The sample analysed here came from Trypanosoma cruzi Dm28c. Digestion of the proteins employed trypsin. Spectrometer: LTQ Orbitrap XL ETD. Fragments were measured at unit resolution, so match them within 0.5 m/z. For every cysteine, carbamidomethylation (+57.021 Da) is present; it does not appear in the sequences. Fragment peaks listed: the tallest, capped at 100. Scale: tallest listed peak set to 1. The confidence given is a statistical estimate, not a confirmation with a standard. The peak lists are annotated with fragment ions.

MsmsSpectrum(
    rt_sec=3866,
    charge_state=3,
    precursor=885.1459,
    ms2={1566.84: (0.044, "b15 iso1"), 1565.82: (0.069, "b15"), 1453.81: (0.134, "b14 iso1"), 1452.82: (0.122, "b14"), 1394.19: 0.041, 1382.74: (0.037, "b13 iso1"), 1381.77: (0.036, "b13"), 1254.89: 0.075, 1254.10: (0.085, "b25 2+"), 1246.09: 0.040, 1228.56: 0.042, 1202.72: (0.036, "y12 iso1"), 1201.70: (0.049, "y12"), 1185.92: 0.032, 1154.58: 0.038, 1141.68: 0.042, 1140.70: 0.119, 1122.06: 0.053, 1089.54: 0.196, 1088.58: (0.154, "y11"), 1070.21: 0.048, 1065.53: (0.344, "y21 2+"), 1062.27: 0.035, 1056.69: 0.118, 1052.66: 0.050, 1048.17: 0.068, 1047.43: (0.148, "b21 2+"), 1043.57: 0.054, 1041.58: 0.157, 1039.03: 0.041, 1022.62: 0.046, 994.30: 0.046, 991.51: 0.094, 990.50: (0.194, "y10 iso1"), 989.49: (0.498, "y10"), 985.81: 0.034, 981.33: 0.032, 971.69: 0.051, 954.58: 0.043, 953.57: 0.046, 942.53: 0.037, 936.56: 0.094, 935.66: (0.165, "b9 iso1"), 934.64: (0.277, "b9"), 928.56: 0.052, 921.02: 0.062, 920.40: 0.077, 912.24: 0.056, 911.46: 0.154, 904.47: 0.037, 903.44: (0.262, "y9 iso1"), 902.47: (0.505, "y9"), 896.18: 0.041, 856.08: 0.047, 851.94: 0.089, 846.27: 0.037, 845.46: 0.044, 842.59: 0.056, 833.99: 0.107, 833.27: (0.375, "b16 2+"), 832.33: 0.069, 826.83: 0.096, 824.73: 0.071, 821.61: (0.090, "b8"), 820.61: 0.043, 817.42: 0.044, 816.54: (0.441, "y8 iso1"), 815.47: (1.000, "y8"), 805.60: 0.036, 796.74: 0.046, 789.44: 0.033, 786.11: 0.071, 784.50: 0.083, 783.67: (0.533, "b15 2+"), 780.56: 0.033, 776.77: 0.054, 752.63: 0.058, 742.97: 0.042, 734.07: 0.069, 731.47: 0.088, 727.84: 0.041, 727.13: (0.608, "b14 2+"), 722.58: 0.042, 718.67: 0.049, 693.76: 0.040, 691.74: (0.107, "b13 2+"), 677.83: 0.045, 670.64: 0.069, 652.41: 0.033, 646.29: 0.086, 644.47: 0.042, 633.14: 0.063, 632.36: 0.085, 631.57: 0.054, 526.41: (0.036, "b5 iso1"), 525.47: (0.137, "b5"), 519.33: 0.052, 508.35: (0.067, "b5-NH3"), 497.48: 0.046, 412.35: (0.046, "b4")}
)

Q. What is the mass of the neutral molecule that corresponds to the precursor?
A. It is 2652.416 Da, since (m/z − 1.00728) × 3 gives that value.

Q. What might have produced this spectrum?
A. LVAQLPQALSTCVAIVSSPSAQDGLK, very strong, 99%

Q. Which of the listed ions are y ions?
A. y8, y9, y10, y11, y12 and y21.

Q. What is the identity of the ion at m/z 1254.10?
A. The peak at m/z 1254.10 belongs to b25 2+, i.e. the first 25 residues (LVAQLPQALSTCVAIVSSPSAQDGL), charge 2+.

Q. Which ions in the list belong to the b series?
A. b4, b5, b8, b9, b13, b14, b15, b16, b21 and b25.